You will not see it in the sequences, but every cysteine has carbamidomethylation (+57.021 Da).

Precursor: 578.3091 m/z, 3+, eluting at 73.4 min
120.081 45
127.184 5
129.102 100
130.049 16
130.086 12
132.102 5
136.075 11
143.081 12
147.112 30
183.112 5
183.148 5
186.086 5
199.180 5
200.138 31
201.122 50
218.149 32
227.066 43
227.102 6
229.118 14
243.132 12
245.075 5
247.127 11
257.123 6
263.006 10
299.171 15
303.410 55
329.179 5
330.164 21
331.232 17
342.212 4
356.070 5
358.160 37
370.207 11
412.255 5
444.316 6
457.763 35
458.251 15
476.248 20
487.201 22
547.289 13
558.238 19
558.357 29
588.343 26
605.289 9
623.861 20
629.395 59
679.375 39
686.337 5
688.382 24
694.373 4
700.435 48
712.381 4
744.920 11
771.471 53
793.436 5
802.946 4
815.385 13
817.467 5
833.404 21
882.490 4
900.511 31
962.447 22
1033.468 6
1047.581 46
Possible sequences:
1. (+42.01)-SDLEAKFEAAANLIAK (prob. 99%)
Calculated monoisotopic mass: 1731.9043 Da | Precursor error: +0.7 ppm | Matched intensity: 83% | Bond coverage: 15 of 15 | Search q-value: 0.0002 | Measured neutral mass: 1731.905 Da
Annotation: 129.102 is y1-H2O; 629.395 is y6; 771.471 is y8; 201.122 is y2-NH3; 700.435 is y7; 1047.581 is y10; 120.081 is immonium F; 227.066 is b2-H2O; 679.375 is y13-H2O++; 358.160 is b3; 218.149 is y2; 200.138 is y2-H2O; 900.511 is y9; 147.112 is y1; 558.357 is y5; 588.343 is y11++; 688.382 is y13++; 962.447 is b8; 487.201 is b4; 330.164 is a3; 833.404 is b7; 623.861 is y12++; 476.248 is internal EAKF; 558.238 is b5; 331.232 is y3; 130.049 is b1; 299.171 is internal ANL; 229.118 is internal DL; 815.385 is b7-H2O; 143.081 is internal AA; 130.086 is y1-NH3; 243.132 is internal LE; 370.207 is internal AANL; 744.920 is y14++; 257.123 is internal AAN; 444.316 is y4; 1033.468 is b9; 329.179 is internal EAK; 245.075 is b2; 412.255 is internal ANLI; 186.086 is internal AN; 686.337 is b6; 793.436 is y15-H2O++; 342.212 is y7-NH3++; 882.490 is y9-H2O

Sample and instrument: Proteins were cut into peptides with trypsin. Which fragmentation method? HCD.